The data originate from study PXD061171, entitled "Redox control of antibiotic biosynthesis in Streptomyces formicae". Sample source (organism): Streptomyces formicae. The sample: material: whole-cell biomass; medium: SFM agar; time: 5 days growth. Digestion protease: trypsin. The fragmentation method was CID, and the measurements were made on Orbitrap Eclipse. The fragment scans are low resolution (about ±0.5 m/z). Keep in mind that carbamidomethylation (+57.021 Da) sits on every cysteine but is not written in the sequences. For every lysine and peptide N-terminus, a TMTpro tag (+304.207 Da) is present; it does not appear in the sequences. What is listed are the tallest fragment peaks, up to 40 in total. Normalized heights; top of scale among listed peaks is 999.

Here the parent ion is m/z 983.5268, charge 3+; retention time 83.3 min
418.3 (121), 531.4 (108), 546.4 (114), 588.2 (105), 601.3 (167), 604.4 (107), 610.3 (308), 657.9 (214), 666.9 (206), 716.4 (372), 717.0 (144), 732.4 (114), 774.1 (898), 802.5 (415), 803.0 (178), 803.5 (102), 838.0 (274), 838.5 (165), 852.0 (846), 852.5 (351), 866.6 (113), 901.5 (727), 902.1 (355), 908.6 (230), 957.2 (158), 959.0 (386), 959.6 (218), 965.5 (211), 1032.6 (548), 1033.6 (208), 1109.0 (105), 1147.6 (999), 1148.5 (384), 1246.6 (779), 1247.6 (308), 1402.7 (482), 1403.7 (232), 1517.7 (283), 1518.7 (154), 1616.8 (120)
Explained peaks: 546.4: y6, 732.4: y8 +SV, 803.5: y9 +A, 1032.6: y12 +GTA, 1147.6: y13 +N(+0.98), 1246.6: y14 +V, 1402.7: y16 +GV, 1517.7: y17 +D, 1616.8: y18 +V, 604.4: b3 +SLV, 866.6: b5 +YV, 610.3: b8(2+) +DHT, 666.9: b9(2+) +L, 716.4: b10(2+) +V, 774.1: b11(2+) +D, 802.5: b12(2+) +G, 852.0: b13(2+) +V, 901.5: b14(2+) +V, 959.0: b15(2+) +N(+0.98), 1109.0: b19(2+), 838.5: a5, 1033.6: y12 isotope, 1148.5: y13 isotope, 1247.6: y14 isotope, 1403.7: y16 isotope, 1518.7: y17 isotope
Proposed peptide: SLVYVDHTLVDGVVN(+0.98)GTAASVGGLSGR
Estimated confidence: 95%
Chemical formula: C122[13C]7H211N33[15N]2O43 | Precursor mass error: +0.3 ppm | Matched intensity: 77% | Bond coverage: 13 of 26 | Organism: Streptomyces formicae | Precursor neutral mass: 2947.559 Da | Residues whose order the peaks leave open: S1-V3, Y4-V5, D6-T8, G16-A18, S20-V21, G22-R27